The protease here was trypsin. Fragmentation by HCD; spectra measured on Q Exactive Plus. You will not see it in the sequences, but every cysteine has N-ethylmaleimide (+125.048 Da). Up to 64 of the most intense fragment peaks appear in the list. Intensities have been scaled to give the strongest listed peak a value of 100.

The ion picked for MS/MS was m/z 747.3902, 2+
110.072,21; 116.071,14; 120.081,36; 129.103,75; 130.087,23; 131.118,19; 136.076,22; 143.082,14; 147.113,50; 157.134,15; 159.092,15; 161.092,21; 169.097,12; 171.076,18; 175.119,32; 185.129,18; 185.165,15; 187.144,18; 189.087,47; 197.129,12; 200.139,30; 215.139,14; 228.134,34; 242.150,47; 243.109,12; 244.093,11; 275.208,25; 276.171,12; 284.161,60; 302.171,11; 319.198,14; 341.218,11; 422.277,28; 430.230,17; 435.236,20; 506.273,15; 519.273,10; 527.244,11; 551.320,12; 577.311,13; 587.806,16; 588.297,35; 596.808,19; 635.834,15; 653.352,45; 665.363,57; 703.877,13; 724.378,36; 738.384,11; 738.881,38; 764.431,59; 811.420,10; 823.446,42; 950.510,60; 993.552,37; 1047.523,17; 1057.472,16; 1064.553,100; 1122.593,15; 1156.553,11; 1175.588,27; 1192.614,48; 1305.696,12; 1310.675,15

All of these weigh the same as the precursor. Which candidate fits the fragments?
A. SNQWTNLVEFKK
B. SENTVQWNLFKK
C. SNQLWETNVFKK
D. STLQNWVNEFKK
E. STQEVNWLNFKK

STLQNWVNEFKK, listed as D.

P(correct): 0.99
Fragment ions: {"1064.553": "y8", "129.103": "y1-18", "950.510": "y7", "284.161": "b3-18", "764.431": "y6", "665.363": "y5", "147.113": "y1", "1192.614": "y9", "242.150": "LQ internal", "189.087": "b2", "653.352": "y10^2", "738.881": "precursor-17^2", "120.081": "Imm-F", "588.297": "y9-17^2", "422.277": "y3", "1175.588": "y9-17", "275.208": "y2", "130.087": "y1-17", "161.092": "a2", "596.808": "y9^2", "187.144": "TL-28 internal", "171.076": "b2-18", "430.230": "b4", "1047.523": "y8-17", "587.806": "y9-18^2", "159.092": "Imm-W", "215.139": "TL internal", "703.877": "y11^2", "1305.696": "y10", "243.109": "QN internal", "197.129": "TL-18 internal", "551.320": "y4", "276.171": "FK internal", "302.171": "b3", "738.384": "precursor-18^2", "527.244": "b5-17", "244.093": "NE internal"}